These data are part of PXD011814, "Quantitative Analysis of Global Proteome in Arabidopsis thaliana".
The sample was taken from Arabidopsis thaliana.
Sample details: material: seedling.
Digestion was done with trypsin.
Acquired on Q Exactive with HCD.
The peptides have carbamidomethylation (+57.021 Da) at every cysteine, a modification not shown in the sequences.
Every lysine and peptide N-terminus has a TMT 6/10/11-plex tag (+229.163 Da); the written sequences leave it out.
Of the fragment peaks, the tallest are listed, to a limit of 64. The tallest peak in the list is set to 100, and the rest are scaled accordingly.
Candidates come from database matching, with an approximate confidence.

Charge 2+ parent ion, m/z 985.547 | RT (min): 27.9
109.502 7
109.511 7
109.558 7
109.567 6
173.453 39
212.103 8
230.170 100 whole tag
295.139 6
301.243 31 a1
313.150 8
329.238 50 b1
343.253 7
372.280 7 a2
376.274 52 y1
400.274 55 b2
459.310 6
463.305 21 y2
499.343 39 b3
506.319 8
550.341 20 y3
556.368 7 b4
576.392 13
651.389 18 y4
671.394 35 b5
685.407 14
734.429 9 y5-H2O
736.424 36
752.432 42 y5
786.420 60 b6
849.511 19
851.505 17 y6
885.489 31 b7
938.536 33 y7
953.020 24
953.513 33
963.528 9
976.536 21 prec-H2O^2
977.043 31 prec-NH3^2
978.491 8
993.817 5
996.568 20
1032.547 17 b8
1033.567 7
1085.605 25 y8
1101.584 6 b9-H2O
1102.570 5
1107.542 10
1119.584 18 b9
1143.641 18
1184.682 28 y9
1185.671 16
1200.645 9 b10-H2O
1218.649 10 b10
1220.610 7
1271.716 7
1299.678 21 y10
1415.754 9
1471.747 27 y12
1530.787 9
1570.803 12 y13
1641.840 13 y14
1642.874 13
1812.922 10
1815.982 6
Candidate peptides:
1) VAVGDDVFSVTTSSK - secure
Modifications: only the fixed ones | Chemical formula: C81[13C]8H146N18[15N]2O29 | Monoisotopic mass: 1969.0774 Da | Matched intensity: 68% | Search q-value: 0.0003